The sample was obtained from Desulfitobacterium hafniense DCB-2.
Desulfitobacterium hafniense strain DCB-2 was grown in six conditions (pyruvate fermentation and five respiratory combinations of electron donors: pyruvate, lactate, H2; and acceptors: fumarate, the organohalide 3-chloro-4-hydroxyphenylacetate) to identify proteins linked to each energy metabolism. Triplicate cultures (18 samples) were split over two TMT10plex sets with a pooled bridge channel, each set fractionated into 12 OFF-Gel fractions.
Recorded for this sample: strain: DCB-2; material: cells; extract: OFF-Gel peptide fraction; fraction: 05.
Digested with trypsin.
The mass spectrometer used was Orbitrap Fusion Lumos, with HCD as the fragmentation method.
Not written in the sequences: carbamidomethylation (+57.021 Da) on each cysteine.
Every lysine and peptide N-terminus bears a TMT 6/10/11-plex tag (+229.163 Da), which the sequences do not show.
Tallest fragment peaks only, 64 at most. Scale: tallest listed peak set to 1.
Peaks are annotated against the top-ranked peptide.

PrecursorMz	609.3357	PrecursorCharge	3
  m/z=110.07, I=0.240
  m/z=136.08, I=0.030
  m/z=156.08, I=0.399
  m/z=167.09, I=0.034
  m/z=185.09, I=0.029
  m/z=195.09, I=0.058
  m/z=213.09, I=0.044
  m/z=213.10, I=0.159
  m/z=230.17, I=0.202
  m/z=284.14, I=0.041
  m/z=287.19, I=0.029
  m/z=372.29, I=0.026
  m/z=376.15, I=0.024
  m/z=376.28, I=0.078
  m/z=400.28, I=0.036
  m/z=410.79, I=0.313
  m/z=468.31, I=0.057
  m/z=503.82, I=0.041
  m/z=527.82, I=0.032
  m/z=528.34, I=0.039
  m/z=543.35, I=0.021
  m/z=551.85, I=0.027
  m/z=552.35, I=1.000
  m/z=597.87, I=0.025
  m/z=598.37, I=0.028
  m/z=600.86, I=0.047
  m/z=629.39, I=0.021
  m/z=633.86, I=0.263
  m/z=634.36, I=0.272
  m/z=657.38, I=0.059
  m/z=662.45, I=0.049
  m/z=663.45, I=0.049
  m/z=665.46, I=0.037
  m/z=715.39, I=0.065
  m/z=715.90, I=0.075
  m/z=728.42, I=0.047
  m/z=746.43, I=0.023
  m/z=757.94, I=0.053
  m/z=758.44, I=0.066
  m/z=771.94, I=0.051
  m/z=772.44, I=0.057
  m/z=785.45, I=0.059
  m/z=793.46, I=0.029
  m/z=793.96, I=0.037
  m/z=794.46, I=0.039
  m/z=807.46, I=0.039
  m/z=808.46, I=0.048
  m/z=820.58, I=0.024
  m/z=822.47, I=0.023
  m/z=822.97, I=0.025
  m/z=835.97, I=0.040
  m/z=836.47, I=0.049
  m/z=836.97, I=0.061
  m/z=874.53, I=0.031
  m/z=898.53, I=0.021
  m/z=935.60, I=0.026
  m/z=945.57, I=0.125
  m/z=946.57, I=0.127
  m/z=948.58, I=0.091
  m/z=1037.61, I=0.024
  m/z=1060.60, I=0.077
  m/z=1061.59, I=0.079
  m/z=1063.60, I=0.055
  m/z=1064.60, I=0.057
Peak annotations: y1 156.08 | y2 213.10 | y3 284.14 | b1 287.19 | b2 400.28 | b3 528.34 | b4 657.38 | b5 728.42 | b6 785.45 | b7 898.53 | b8^2 527.82 | b10^2 633.86 | b11^2 715.39 | b12^2 771.94 | b13^2 807.46 | b14^2 835.97 | y2-H2O 195.09 | b8-NH3 1037.61 | a2 372.29 | a4 629.39 | internal PDY 376.15 | Imm-H 110.07 | Imm-Y 136.08 | whole tag 230.17 | b10^2 13C 634.36 | b11^2 13C 715.90 | b12^2 13C 772.44 | b14^2 13C 836.47 | b14^2 13C2 836.97
ID: GLQEAGIRPDYLAGH - near certain, 99%
Calculated mass: 1824.9685 Da | Matched intensity: 46% | Bond coverage: 13 of 14 | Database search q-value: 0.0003 | Neutral mass: 1824.985 Da | Specificity: one end was not made by the enzyme | Order not shown by the fragments: P9-D10